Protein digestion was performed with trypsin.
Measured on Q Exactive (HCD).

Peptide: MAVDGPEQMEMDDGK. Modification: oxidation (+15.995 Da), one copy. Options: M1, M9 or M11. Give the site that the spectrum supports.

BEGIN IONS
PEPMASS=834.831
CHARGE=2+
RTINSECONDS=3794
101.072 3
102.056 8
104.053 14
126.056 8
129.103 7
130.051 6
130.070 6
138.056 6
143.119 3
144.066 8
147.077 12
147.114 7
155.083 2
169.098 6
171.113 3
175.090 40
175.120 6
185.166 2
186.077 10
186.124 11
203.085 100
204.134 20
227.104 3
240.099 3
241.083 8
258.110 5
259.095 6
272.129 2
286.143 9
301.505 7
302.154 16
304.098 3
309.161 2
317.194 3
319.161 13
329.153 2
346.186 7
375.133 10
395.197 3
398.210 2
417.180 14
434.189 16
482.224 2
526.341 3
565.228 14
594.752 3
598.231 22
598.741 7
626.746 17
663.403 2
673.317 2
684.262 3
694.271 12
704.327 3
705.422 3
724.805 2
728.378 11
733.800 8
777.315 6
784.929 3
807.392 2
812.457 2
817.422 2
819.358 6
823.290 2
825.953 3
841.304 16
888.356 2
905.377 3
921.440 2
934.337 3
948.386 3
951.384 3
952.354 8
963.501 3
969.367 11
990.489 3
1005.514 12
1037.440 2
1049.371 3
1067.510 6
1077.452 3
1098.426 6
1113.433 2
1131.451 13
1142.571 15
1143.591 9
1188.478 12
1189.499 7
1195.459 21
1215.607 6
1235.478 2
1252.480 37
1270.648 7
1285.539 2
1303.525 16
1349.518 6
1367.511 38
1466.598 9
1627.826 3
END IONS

The site of modification is M9; the peptide is MAVDGPEQM[Oxidation]EMDDGK. y5 at 565.228 and y6 at 694.271 can be explained by M9 but not by M11. Putting the modification on M9 matches b2 at 203.085, y11 at 1252.480 and y12 at 1367.511; putting it on M1 does not.

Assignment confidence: very strong
What each peak is: y1 (147.114) | y2 (204.134) | y3 (319.161) | y4 (434.189) | y5 (565.228) | y6 (694.271) | y7 (841.304) | y8 (969.367) | y10 (1195.459) | y10++ (598.231) | y11 (1252.480) | y11++ (626.746) | y12 (1367.511) | y12++ (684.262) | y13 (1466.598) | y13++ (733.800) | b2 (203.085) | b3 (302.154) | b4 (417.180) | b11 (1235.478) | y1-H2O (129.103) | y2-H2O (186.124) | y7-H2O (823.290) | y11-CH4SO (1188.478) | a2 (175.090) | internal-AV-CO (143.119) | internal-GP (155.083) | internal-AV (171.113) | internal-PE (227.104) | internal-EQ-H2O (240.099) | internal-EQ (258.110) | internal-AVD (286.143) | immonium Q (101.072) | immonium E (102.056) | immonium M (104.053)